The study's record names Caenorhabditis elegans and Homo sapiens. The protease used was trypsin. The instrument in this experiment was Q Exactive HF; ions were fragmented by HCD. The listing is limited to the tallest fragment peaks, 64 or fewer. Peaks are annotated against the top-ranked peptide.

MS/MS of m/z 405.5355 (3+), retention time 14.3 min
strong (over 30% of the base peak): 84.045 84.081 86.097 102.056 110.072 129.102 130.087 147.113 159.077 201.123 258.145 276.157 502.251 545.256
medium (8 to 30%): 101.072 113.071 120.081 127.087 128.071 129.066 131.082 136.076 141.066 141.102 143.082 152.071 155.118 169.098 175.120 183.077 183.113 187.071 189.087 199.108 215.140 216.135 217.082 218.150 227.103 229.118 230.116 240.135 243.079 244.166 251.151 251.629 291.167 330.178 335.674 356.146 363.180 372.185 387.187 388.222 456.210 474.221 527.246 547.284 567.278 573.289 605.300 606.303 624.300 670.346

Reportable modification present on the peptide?
None.

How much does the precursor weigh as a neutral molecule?
M = (m/z − 1.00728) × 3 = 1213.585 Da.

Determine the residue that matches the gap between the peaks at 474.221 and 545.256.
Taking the difference yields 71.035, in agreement with alanine (A), residue mass 71.037.

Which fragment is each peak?
147.113  y1 +K
276.157  y2 +E
502.251  y4 +PE
251.629  y4 2+
573.289  y5 +A
670.346  y6 +P
335.674  y6 2+
216.135  b2 +KS
474.221  b4 +EE
545.256  b5 +A
129.102  y1-H2O
130.087  y1-NH3
258.145  y2-H2O
387.187  y3-H2O
199.108  b2-NH3
456.210  b4-H2O
527.246  b5-H2O
624.300  b6-H2O
240.135  int APA
356.146  int PEE
84.045  imm. E-H2O
84.081  imm. K-NH3
102.056  imm. E

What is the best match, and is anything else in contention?
KSEEAPAPEEK
Assignment confidence: high, 99%

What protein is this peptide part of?
AT hook Transcription Factor family (attf-2, O17406, Caenorhabditis elegans), residues 126 to 136.

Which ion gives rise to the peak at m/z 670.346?
It is y6 at m/z 670.346: the last 6 residues (PAPEEK), charge 1+.

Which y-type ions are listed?
y1, y2, y4, y5 and y6.